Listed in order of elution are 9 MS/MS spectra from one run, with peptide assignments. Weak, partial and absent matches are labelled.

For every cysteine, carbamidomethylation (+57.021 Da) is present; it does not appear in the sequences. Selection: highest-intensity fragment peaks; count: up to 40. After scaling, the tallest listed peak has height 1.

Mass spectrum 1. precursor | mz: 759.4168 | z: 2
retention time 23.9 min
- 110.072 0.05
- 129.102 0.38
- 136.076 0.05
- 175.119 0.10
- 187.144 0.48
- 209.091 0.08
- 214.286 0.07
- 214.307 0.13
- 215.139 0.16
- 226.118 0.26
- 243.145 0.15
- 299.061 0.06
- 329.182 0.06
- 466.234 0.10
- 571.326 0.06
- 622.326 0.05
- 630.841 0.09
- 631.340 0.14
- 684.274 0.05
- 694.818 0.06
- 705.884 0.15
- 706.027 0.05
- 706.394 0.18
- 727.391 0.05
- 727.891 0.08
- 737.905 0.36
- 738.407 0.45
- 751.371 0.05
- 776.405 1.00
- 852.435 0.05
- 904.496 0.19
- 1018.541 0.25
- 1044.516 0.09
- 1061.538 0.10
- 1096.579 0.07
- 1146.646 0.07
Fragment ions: none made
Rank 1: unassigned

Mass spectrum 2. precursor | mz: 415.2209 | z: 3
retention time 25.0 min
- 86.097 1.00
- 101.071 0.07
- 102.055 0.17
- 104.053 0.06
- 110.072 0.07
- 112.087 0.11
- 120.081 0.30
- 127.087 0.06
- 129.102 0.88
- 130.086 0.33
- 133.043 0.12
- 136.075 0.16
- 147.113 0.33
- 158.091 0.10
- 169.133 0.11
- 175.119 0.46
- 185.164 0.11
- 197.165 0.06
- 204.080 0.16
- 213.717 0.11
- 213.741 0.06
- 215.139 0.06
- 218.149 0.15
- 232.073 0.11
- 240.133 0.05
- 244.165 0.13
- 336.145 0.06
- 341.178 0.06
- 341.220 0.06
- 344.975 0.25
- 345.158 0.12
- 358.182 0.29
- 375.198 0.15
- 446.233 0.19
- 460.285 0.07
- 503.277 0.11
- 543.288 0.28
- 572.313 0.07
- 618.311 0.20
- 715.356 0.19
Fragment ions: 175.12 [y1 +R], 503.28 [y4 +GDR], 215.14 [b2 +TI], 543.29 [b5 +DGR], 158.09 [y1-NH3], 86.10 [imm. L/I], 112.09 [imm. R-NH3]
Rank 1: TIDGRPTGDRR, unlikely, 35% or LSDNRPGNLEK as its M+1 isotope, unlikely, 5% or anything else, possible, 60%
The evidence is split between these peptides.

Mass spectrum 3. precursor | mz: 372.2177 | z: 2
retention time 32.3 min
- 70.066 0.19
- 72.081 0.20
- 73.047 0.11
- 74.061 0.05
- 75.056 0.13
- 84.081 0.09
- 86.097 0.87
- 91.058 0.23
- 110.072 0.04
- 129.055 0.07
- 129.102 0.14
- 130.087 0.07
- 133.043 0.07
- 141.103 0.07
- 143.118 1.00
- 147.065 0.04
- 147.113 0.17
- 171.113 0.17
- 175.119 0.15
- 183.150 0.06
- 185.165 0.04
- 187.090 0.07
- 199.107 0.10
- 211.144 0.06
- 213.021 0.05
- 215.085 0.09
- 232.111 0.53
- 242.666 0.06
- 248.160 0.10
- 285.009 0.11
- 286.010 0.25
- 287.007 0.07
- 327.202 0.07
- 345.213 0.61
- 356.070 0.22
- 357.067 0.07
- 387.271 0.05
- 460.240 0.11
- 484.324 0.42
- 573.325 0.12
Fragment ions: 147.11 [y1 +K], 248.16 [y2 +T], 345.21 [y3 +P], 460.24 [y4 +D], 573.33 [y5 +I], 171.11 [b2 +GI], 129.10 [y1-H2O], 130.09 [y1-NH3], 327.20 [y3-H2O], 143.12 [a2], 199.11 [int. PT], 70.07 [imm. P], 74.06 [imm. T], 84.08 [imm. K-NH3], 86.10 [imm. L/I]
Rank 1: GIIDPTK, probable, 90%
Modifications: none | Chemical formula: C33H58N8O11 | Calculated mass: 742.4225 Da | Mass error: -2.2 ppm | Matched intensity: 54% | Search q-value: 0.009 | Source protein: Heat shock protein 60 (DPMN_062056, A0A9D4HIY9) | Protein positions: 522-528

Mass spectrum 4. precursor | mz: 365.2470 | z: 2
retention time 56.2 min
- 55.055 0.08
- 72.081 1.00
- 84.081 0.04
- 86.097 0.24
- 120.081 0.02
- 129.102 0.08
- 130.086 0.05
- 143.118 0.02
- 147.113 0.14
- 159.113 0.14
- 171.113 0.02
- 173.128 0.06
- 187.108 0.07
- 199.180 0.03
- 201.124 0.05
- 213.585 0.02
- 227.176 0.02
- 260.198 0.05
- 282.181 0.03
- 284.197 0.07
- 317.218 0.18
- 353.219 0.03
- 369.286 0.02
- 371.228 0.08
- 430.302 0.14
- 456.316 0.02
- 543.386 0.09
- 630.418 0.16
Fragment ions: none made
Rank 1: unassigned

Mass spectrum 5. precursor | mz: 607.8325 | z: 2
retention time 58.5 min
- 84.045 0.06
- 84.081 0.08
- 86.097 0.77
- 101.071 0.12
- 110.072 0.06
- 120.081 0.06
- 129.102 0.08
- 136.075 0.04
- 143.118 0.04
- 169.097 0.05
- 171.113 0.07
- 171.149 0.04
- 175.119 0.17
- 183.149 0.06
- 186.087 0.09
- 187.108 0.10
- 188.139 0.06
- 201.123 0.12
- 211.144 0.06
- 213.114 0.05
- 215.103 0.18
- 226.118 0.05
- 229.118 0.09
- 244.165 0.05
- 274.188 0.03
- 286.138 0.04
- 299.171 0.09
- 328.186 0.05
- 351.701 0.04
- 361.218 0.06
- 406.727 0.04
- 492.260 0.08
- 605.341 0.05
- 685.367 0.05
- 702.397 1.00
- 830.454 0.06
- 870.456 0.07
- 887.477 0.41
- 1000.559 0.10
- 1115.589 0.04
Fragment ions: none made
Rank 1: not identified

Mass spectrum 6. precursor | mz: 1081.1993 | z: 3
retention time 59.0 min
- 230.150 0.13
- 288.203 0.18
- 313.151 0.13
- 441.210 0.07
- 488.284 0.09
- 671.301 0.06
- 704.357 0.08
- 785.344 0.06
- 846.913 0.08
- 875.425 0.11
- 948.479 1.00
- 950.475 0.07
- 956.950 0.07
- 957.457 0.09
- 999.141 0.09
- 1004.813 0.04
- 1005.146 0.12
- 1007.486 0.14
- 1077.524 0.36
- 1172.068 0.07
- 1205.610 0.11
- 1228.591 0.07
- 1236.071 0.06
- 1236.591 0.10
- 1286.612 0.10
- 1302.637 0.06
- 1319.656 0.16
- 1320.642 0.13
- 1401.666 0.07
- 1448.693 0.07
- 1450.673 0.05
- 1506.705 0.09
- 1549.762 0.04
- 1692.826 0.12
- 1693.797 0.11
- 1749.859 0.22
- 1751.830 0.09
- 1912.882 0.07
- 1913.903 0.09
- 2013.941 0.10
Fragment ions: 288.20 [y2 +LR], 488.28 [y4 +AE], 704.36 [y6 +SE], 948.48 [y8 +PF], 1077.52 [y9 +E], 1205.61 [y10 +K], 1319.66 [y11 +N], 1448.69 [y12 +E], 1692.83 [y14 +PF], 846.91 [y14 2+], 1749.86 [y15 +G], 875.43 [y15 2+], 1912.88 [y16 +Y], 956.95 [y16 2+], 2013.94 [y17 +T], 1007.49 [y17 2+], 1236.07 [y21 2+], 1286.61 [y22 2+ +T], 1506.71 [y26 2+], 1004.81 [y26 3+], 230.15 [b2 +TK], 1549.76 [b14], 1302.64 [y11-NH3], 313.15 [int. PNT], 441.21 [int. PNTQ], 671.30 [int. PNTQTE], 957.46 [y16 2+ M+1], 1005.15 [y26 3+ M+1]
Rank 1: TKPNTQTENTITYGPFENKEPFSEAELR, probable, 90%
Modifications: none | Chemical formula: C142H217N37O50 | Calculated mass: 3240.5575 Da | Mass error: +5.7 ppm | Matched intensity: 80% | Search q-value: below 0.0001 | Source protein: Dolichyl-diphosphooligosaccharide--protein glycosyltransferase subunit 1 (DPMN_005286, A0A9D4MRV9) | Protein positions: 187-214

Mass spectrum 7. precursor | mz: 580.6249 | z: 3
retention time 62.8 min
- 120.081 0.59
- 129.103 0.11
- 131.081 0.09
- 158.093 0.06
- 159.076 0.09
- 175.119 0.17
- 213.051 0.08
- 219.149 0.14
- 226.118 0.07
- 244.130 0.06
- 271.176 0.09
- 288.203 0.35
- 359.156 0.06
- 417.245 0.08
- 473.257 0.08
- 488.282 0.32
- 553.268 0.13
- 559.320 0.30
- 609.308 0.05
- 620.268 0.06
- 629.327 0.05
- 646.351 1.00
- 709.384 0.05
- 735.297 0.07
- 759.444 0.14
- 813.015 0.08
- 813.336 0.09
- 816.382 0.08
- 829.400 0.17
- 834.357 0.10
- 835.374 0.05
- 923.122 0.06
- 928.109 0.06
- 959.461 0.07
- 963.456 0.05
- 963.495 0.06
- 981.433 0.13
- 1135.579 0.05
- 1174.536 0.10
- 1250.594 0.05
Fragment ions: 175.12 [y1 +R], 288.20 [y2 +L], 1135.58 [b9], 1250.59 [b10 +D], 158.09 [y1-NH3], 271.18 [y2-NH3], 473.26 [b4-NH3]
Rank 1: GYRLYTHIMDSDLR, possible, 60% or MARTM[Oxidation]MGITSLGGELR, unlikely, 10% or anything else, unlikely, 30%
The evidence is split between these peptides.

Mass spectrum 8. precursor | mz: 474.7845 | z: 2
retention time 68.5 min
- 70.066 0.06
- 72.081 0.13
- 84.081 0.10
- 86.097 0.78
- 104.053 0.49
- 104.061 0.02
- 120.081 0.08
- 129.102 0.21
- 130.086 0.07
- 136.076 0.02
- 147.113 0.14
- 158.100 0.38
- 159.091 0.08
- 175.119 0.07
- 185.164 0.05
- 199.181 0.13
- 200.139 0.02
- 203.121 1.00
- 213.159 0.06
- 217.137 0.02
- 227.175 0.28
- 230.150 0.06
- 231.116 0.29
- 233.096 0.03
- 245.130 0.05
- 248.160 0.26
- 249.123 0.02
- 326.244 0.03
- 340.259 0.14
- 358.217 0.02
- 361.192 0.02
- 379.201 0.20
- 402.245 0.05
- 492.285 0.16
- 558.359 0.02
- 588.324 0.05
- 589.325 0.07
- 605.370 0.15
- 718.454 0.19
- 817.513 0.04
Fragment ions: none made
Rank 1: unknown

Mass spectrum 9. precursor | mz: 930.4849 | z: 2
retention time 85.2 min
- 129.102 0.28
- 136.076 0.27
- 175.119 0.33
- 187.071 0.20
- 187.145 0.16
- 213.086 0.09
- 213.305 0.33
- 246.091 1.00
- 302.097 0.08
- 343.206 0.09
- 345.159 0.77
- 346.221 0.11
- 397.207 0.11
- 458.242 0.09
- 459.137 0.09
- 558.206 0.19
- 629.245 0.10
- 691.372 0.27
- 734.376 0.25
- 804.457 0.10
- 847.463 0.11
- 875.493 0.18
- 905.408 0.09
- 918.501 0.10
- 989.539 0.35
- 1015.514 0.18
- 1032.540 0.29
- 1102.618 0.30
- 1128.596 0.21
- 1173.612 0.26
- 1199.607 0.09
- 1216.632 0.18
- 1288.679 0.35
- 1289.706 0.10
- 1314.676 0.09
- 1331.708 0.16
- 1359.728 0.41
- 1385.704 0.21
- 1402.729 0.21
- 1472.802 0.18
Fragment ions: none made
Rank 1: no confident match

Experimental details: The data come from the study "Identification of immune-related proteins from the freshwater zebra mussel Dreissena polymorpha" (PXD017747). Species sampled: Dreissena polymorpha. The sample was digested using trypsin. Mass spectrometer used: Q Exactive HF.